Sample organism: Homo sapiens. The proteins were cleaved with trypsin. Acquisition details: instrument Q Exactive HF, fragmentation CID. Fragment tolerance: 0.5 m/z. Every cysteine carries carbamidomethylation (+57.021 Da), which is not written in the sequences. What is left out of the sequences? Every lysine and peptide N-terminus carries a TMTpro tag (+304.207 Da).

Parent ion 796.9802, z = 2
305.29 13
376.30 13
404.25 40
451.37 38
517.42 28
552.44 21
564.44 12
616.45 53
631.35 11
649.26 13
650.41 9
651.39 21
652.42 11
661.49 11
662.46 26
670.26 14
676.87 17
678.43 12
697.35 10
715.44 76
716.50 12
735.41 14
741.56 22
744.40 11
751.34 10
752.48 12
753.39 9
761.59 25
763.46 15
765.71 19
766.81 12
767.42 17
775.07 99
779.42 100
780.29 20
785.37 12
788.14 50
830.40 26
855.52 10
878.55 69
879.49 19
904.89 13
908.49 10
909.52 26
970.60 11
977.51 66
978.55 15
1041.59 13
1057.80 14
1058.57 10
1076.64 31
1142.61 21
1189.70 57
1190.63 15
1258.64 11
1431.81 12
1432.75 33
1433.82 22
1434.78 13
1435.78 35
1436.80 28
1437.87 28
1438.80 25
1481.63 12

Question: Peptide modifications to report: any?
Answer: Nope.

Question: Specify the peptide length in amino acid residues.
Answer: Its length is 8 residues.

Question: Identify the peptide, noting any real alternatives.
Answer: VLVFDYTK
Confidence: 0.99

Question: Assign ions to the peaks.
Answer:
451.37  y1
552.44  y2
715.44  y3
830.40  y4
977.51  y5
1076.64  y6
1189.70  y7
404.25  b1
517.42  b2
616.45  b3
763.46  b4
878.55  b5
1041.59  b6
1142.61  b7
376.30  a1
788.14  precursor-H2O^2+
716.50  y3 isotope
879.49  b5 isotope
978.55  y5 isotope
1190.63  y7 isotope

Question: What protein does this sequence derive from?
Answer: Histone-binding protein RBBP4 (RBBP4, Q09028), residues 149 to 156 (other genes whose proteins hold it: 1).

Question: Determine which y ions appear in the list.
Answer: y1, y2, y3, y4, y5, y6 and y7.

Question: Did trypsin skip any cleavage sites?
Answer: No.